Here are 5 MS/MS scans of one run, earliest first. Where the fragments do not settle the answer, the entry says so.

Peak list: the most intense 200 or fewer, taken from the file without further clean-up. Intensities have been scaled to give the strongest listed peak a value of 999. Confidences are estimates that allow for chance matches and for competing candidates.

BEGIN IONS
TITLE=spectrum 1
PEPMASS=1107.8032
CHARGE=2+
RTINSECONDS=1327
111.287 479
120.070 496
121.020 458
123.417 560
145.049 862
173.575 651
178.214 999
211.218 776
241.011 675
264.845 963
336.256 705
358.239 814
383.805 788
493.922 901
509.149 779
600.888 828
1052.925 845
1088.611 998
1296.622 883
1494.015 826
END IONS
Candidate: no confident match

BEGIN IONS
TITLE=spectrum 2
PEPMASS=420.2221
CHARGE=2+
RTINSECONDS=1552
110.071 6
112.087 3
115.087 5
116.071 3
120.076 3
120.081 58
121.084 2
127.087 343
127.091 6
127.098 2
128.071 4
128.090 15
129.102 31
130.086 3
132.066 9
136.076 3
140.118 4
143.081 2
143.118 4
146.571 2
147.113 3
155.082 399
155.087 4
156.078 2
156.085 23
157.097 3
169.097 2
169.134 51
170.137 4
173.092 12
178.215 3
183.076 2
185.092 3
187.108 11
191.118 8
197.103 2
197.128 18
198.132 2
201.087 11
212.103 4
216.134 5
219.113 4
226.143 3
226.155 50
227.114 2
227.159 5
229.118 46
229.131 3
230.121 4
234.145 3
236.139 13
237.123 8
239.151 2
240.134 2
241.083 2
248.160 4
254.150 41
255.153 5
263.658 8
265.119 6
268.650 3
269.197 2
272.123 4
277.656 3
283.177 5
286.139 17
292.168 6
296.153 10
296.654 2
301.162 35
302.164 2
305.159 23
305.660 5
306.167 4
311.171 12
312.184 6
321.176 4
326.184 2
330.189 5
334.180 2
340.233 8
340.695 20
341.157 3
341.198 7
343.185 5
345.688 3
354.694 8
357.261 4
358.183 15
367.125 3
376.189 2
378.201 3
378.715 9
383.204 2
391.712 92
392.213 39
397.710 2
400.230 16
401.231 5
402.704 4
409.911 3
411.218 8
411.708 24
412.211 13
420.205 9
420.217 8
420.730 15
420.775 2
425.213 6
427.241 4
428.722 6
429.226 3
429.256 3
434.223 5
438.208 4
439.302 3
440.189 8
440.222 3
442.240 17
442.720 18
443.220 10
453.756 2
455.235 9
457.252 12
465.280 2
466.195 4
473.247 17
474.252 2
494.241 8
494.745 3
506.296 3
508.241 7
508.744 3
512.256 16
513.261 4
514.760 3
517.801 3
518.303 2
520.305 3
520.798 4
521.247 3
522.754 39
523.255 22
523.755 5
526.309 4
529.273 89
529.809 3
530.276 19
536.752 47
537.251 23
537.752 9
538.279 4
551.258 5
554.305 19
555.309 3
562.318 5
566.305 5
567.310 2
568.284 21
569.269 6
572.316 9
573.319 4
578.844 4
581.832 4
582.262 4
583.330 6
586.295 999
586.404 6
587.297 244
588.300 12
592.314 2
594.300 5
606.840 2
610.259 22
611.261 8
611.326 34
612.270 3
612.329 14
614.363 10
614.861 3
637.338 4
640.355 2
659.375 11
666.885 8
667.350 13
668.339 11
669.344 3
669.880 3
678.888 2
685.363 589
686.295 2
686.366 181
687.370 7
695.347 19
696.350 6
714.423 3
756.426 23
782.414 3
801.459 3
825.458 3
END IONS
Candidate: GPVGERGAP, probability 95%
Precursor error: -0.1 ppm | Explained intensity: 75% | Bonds covered: 7 of 8 | Protein match: Collagen alpha-2(V) chain (COL5A2, P05997) | Position in protein: 516-524 | Organism: Homo sapiens
Assignments: 112.087 [imm(R-NH3)], 116.071 [y1], 127.087 [a2], 129.102 [VG-CO internal], 155.082 [b2], 156.085 [b2 iso1], 157.097 [VG internal], 169.097 [y2-H2O], 169.134 [PV-CO internal], 170.137 [PV-CO internal iso1], 187.108 [y2], 197.128 [PV internal], 198.132 [PV internal iso1], 226.155 [a3], 227.159 [a3 iso1], 236.139 [b3-H2O], 254.150 [b3], 255.153 [b3 iso1], 283.177 [a4], 286.139 [VGE internal], 311.171 [b4], 334.180 [y7-H2O²⁺], 343.185 [y7²⁺], 383.204 [y4-NH3], 391.712 [y8²⁺], 392.213 [y8²⁺ iso1], 400.230 [y4], 401.231 [y4 iso1], 411.218 [precursor-H2O²⁺], 411.708 [precursor-NH3²⁺], 412.211 [precursor-NH3²⁺ iso1], 442.240 [VGER internal], 529.273 [y5], 530.276 [y5 iso1], 568.284 [y6-H2O], 569.269 [y6-NH3], 586.295 [y6], 587.297 [y6 iso1], 588.300 [y6 iso2], 667.350 [y7-H2O], 668.339 [y7-NH3], 669.344 [y7-NH3 iso1], 685.363 [y7], 686.366 [y7 iso1], 687.370 [y7 iso2], 782.414 [y8]

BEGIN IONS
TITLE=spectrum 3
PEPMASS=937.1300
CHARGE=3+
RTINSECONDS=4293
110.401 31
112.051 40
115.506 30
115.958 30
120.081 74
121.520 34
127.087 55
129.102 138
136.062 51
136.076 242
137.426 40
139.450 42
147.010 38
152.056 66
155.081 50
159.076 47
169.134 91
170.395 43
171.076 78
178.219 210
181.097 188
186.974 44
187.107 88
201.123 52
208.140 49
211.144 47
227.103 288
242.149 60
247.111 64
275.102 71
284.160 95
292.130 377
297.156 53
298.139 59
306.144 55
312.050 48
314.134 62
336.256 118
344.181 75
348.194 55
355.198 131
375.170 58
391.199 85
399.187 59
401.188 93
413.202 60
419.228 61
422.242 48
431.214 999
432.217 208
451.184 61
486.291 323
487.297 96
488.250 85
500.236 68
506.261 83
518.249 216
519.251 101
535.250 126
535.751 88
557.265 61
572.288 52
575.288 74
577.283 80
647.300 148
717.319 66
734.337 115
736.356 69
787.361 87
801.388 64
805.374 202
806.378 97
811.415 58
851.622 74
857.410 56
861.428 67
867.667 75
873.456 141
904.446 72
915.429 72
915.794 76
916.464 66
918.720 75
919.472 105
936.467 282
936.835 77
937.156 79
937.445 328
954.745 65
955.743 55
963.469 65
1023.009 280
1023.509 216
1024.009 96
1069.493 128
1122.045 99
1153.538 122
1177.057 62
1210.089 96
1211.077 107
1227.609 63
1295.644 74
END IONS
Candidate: unidentified

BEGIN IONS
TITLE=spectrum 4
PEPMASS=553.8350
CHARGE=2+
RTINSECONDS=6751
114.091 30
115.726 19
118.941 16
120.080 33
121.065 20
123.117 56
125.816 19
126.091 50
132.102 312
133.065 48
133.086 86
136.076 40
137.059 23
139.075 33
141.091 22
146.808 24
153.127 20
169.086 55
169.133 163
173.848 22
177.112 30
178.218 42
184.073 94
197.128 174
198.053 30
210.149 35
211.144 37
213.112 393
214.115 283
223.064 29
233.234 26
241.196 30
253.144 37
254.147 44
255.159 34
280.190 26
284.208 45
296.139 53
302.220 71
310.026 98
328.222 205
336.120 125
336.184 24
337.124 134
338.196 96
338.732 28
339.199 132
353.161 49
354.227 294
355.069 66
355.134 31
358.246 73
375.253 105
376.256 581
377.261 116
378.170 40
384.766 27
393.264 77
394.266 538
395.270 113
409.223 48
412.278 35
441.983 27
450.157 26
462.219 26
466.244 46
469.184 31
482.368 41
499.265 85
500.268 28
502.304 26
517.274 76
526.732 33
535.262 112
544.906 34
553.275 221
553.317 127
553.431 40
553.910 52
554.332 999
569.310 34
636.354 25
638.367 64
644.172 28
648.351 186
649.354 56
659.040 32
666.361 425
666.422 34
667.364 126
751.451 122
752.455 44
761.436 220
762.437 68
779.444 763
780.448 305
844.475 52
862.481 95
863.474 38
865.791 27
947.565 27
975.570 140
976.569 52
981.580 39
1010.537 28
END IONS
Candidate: no reliable match

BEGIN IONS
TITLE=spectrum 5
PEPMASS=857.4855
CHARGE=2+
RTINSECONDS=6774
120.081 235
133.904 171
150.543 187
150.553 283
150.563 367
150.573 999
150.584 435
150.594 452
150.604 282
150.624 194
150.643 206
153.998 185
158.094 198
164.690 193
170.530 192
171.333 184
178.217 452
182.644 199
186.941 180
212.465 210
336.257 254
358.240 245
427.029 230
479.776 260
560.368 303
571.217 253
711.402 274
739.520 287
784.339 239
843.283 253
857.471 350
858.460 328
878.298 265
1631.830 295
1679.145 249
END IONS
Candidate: unidentified

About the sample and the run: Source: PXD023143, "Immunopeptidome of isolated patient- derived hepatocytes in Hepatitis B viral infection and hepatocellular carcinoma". Species: Homo sapiens. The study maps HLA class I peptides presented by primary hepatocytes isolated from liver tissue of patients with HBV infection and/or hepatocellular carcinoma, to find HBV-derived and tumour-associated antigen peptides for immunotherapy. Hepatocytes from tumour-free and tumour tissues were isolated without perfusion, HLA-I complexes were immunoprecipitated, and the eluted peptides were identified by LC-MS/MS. Recorded for this sample: extract: HLA-I bound peptides (immunoprecipitation). The peptides were not produced by a protease digestion step. Fragmentation was carried out by HCD, with Orbitrap Fusion Lumos as the instrument.